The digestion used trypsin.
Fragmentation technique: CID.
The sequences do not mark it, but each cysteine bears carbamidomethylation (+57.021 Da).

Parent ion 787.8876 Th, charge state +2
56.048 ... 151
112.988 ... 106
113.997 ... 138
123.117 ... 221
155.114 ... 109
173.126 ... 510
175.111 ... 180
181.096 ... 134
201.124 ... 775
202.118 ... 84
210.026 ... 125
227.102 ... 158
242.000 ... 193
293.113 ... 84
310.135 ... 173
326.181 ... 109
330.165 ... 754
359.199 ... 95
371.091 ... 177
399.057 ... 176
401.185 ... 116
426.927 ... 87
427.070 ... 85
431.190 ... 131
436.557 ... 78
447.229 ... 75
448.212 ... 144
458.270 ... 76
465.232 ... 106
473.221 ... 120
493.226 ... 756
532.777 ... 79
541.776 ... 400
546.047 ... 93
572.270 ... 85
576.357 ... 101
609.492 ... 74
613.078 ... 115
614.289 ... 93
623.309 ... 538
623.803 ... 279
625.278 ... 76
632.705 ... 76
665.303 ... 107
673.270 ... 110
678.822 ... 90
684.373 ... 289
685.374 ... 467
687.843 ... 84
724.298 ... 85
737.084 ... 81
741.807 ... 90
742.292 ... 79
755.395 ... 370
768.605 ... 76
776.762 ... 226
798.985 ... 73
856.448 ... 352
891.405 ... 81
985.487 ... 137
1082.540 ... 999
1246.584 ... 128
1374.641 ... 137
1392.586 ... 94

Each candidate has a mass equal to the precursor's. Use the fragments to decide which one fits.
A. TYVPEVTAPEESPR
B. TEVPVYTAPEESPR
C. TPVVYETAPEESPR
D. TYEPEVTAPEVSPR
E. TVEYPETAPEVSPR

Candidate E: TVEYPETAPEVSPR. Matched fragment ions of the b and y series: 2 for A, 3 for B, 1 for C, 6 for D and 14 for E.

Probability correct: 99%
Assignments: a2 = 173.13 | b2 = 201.12 | int PE = 227.10 | int EY = 293.11 | b3 = 330.17 | y3 = 359.20 | y4 = 458.27 | a4 = 465.23 | b4 = 493.23 | y10-18(2+) = 532.78 | y10(2+) = 541.78 | b5-18 = 572.27 | y11-18(2+) = 614.29 | y11(2+) = 623.31 | int PETAPE = 625.28 | y12-18(2+) = 678.82 | y6 = 684.37 | y7 = 755.40 | y8 = 856.45 | b8 = 891.41 | y9 = 985.49 | y10 = 1082.54 | y12 = 1374.64